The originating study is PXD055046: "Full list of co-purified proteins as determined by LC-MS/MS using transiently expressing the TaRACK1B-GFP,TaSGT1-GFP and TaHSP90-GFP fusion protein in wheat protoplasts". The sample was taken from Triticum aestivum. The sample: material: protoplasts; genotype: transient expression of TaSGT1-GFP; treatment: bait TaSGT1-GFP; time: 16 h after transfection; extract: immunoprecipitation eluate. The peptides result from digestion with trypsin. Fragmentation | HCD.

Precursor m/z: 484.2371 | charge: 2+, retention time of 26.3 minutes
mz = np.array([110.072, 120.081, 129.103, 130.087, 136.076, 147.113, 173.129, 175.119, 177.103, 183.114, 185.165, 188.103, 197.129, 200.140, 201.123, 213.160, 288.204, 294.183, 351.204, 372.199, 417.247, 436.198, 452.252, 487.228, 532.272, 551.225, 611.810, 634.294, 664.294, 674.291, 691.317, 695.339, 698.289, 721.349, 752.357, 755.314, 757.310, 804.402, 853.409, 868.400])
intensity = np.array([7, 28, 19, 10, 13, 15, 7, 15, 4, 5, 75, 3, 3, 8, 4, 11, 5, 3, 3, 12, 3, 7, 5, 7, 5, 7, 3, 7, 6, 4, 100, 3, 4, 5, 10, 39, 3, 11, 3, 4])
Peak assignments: 175.119 (y1 +R); 436.198 (y3 +NM(ox)); 551.225 (y4 +D); 698.289 (y5 +F); 755.314 (y6 +G); 868.400 (y7 +I); 213.160 (b2 +VI); 417.247 (b4 +GF); 532.272 (b5 +D); 372.199 (y3-CH4SO); 487.228 (y4-CH4SO); 634.294 (y5-CH4SO); 691.317 (y6-CH4SO); 804.402 (y7-CH4SO); 185.165 (a2); 120.081 (imm F)
Match: VIGFDNM(ox)R
Reliability: almost certain
Could also be: n/a
Mods: oxidation on M7; Molecular formula: C41H66N12O13S; Calculated monoisotopic mass: 966.4593 Da; Precursor mass error: +0.4 ppm; Cleavages seen: 6 of 7; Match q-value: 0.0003; Residues whose order the peaks leave open: N6-M7